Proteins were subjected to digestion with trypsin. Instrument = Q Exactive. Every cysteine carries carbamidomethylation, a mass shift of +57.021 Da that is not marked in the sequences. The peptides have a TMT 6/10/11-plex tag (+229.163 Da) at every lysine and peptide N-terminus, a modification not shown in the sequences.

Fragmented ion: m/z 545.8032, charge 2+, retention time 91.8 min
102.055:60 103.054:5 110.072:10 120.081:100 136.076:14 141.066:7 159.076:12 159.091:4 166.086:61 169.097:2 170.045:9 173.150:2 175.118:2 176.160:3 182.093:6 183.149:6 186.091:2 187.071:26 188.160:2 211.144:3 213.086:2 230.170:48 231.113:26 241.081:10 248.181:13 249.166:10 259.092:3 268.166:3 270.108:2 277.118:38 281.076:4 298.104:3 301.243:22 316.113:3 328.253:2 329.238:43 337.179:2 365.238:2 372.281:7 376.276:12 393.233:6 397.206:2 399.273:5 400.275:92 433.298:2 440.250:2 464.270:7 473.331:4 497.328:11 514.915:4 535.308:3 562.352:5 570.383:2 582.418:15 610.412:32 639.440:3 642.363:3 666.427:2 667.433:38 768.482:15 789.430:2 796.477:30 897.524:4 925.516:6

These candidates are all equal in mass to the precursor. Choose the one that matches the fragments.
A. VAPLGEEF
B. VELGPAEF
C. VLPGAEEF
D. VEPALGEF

The answer is A, VAPLGEEF. In terms of matched b and y ions, the counts are 8 for A, 4 for B, 5 for C and 4 for D.

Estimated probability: 0.99
Peak annotations:
- 166.086: y1 +F
- 329.238: b1 +V
- 400.275: b2 +A
- 497.328: b3 +P
- 610.412: b4 +L
- 667.433: b5 +G
- 796.477: b6 +E
- 925.516: b7 +E
- 277.118: y2-H2O
- 301.243: a1
- 372.281: a2
- 582.418: a4
- 639.440: a5
- 768.482: a6
- 897.524: a7
- 159.076: int(GE-CO)
- 169.097: int(AP)
- 183.149: int(PL-CO)
- 187.071: int(GE)
- 211.144: int(PL)
- 241.081: int(EE-H2O)
- 259.092: int(EE)
- 268.166: int(PLG)
- 298.104: int(GEE-H2O)
- 316.113: int(GEE)
- 397.206: int(PLGE)
- 102.055: imm E
- 120.081: imm F
- 230.170: tag ion